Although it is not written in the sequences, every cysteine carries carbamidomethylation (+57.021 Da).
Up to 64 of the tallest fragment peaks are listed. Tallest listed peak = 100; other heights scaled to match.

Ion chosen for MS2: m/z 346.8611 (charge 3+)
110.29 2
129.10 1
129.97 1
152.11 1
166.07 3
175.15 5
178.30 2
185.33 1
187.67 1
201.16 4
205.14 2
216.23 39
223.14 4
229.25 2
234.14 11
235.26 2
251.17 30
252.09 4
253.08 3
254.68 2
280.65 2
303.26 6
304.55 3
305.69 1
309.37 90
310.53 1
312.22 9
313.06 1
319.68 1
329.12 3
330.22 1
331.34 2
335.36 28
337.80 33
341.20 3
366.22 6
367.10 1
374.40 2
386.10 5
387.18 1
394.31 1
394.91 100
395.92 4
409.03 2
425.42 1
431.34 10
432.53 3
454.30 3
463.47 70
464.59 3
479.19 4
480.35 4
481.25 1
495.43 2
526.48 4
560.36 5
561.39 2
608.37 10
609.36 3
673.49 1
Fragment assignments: y1 +R = 175.15, y2 +K = 303.26, y4 +GA = 431.34, y4^2+ = 216.23, y5 +E = 560.36, y5^2+ = 280.65, y7^2+ +DL = 394.91, y8^2+ +H = 463.47, y8^3+ = 309.37, b2 +LH = 251.17, b3 +D = 366.22, b5 +LE = 608.37, b2-NH3 = 234.14, a2 = 223.14, b3 M+1 = 367.10, y4 M+1 = 432.53, y5 M+1 = 561.39, b5 M+1 = 609.36
Candidates, best first:
#1 LHDLEGAKR, firm, 99%
PTMs: none
Chemical formula: C44H75N15O14
Precursor error: -0.3 ppm
Bonds covered: 7 of 8
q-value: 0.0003
Species: Thermaerobacillus caldiproteolyticus
Observed mass: 1037.561 Da
Stretches of unproven order: G6-A7

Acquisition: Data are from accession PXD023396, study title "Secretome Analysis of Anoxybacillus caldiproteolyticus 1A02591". Organism(s): Thermaerobacillus caldiproteolyticus. Recorded for this sample: strain: 1A02591; material: culture supernatant (secretome); medium: casein medium (0.3% casein, 0.2% yeast extract, artificial seawater, pH 7.5); time: 12 h growth at 55°C; extract: TCA/acetone precipitated proteins, trypsin digest; genome: JAEILW000000000. Digestion enzyme: trypsin. Fragment spectra were generated by CID and measured on LTQ Orbitrap Elite. MS2 resolution: low (0.5 m/z tolerance).